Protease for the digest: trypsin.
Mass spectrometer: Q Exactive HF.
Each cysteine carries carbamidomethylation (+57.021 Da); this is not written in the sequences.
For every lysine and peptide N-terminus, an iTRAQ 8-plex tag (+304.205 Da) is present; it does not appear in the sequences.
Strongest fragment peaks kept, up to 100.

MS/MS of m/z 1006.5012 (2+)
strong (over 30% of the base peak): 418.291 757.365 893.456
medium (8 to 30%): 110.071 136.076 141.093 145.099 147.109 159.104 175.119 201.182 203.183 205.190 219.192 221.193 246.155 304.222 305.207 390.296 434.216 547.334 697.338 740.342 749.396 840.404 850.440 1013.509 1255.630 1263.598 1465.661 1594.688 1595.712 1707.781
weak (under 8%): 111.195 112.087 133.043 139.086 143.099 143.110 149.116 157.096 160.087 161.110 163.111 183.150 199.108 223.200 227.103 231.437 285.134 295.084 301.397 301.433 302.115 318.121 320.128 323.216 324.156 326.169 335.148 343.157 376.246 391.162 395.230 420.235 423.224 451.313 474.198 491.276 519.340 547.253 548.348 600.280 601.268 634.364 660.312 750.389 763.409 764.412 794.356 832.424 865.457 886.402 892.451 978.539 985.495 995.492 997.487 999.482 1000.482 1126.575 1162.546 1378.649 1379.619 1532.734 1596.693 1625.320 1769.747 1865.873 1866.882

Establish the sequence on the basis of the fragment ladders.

The precursor sits at m/z 1006.5012 with charge 2+, so the neutral mass is 2010.988 Da.

Reading the y ions from the C-terminus, with water plus a proton (19.018) as the start:
y1 175.119: +156.101 = R
y2 335.148: +160.029 = C(+57.02)
y3 434.216: +99.068 = V
y5 660.312: +226.096 = maybe E + P; order not shown
y6 757.365: +97.053 = P
y7 886.402: +129.037 = E
y8 999.482: +113.080 = L/I
y9 1162.546: +163.064 = Y
y10 1263.598: +101.052 = T
y12 1465.661: +202.063 = maybe A + M, or D + S; order not shown
y13 1594.688: +129.027 = E
Final y -> MH+: 417.31 = L/I with the terminal +304.21

b series, read from the N-terminus, beginning at a proton (1.007):
b1 418.291: +417.284 = L/I with the terminal +304.21
b2 547.334: +129.043 = E
b3 634.364: +87.030 = S
b4 749.396: +115.032 = D
b5 850.440: +101.044 = T
b6 1013.509: +163.069 = Y
b7 1126.575: +113.066 = L/I
b8 1255.630: +129.055 = E

These steps get as far as LESDTYLEP[226.096]VCR, leaving the gaps open. L is written for L/I.

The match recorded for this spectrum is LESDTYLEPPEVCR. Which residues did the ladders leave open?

226.096 Da is PE, whose residues add up to 226.095.
Peptide mass: 2010.988 Da (calculated).

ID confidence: near certain, 99%
Marked peaks: 112.087 is imm. R-NH3, 133.043 is imm. C(cam), 136.076 is imm. Y, 175.119 is y1, 199.108 is int EP-CO, 227.103 is int EP, 318.121 is y2-NH3, 324.156 is int EPP, 326.169 is int PEV, 335.148 is y2, 390.296 is a1, 418.291 is b1, 423.224 is int PPEV, 434.216 is y3, 519.340 is a2, 547.334 is b2, 634.364 is b3, 660.312 is y5, 740.342 is y6-NH3, 749.396 is b4, 757.365 is y6, 832.424 is b5-H2O, 850.440 is b5, 886.402 is y7, 995.492 is b6-H2O, 997.487 is p-H2O(2+), 999.482 is y8, 1000.482 is y8+i, 1013.509 is b6, 1126.575 is b7, 1162.546 is y9, 1255.630 is b8, 1263.598 is y10, 1378.649 is y11, 1465.661 is y12, 1594.688 is y13